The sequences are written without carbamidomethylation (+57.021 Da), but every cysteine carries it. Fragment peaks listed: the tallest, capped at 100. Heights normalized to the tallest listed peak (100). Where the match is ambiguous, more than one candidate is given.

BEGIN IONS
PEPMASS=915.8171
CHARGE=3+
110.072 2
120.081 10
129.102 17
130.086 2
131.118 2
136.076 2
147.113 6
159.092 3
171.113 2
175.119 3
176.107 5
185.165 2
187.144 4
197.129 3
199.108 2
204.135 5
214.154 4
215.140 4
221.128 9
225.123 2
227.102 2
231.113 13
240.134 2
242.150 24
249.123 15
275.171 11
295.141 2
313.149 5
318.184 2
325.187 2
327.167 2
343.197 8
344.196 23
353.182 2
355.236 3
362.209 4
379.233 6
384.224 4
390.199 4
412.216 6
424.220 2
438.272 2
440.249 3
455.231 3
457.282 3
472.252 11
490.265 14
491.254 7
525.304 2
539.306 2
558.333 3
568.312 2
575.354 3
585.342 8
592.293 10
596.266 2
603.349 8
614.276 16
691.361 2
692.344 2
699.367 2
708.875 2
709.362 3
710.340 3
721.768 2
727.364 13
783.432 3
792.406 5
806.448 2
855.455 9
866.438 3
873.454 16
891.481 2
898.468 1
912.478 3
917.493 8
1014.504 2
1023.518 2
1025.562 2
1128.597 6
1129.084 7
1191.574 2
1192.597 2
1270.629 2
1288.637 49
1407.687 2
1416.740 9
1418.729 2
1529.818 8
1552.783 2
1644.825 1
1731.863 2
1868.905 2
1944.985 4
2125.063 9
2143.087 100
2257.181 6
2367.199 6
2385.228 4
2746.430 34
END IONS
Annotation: 147.113 y1, 204.135 y2, 275.171 y3, 390.199 y4, 491.254 y5, 592.293 y6, 691.361 y7, 792.406 y8, 891.481 y9, 1191.574 y12, 1288.637 y13, 1416.740 y14, 708.875 y14^2, 1529.818 y15, 1644.825 y16, 1731.863 y17, 866.438 y17^2, 1944.985 y19, 1023.518 y20^2, 2143.087 y21, 1128.597 y22^2, 1192.597 y23^2, 249.123 b2, 362.209 b3, 490.265 b4, 603.349 b5, 806.448 b15^2, 129.102 y1-H2O, 130.086 y1-NH3, 873.454 y9-H2O, 1270.629 y13-H2O, 1014.504 y20-H2O^2, 2125.063 y21-H2O, 2367.199 y23-NH3, 231.113 b2-H2O, 344.196 b3-H2O, 472.252 b4-H2O, 585.342 b5-H2O, 783.432 b7-H2O, 898.468 b8-NH3, 221.128 a2, 575.354 a5, 171.113 internal PT-CO, 187.144 internal TI-CO, 197.129 internal TI-H2O, 199.108 internal PT, 214.154 internal IQ-CO, 215.140 internal TI, 242.150 internal IQ, 295.141 internal PTN-H2O, 313.149 internal PTN, 325.187 internal TIQ-H2O, 343.197 internal TIQ, 355.236 internal IQL, 412.216 internal PTNV, 440.249 internal QLPT, 614.276 internal PTNVSD, 120.081 immonium F
Suggested sequence: FTIQLPTNVSDIKPGQDVTVTTDAGK
Match confidence: high
Modified residues: none | Monoisotopic mass: 2744.4232 Da | Precursor mass error: +2.3 ppm | Matched intensity: 76% | Backbone bonds with an ion: 22 of 25 | Protein match: Aconitate hydratase (LOC100842898, I1HA00) | Residues: 935-960

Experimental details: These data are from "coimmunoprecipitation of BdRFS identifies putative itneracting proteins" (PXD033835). The sample was sourced from Brachypodium distachyon. Recorded for this sample: material: leaf; health: healthy; extract: co-immunoprecipitation eluate, in-gel trypsin digest. Proteolytic enzyme: trypsin. For these measurements the instrument was Q Exactive HF. Processing: isotope clusters collapsed and converted to charge 1; other peaks left as measured.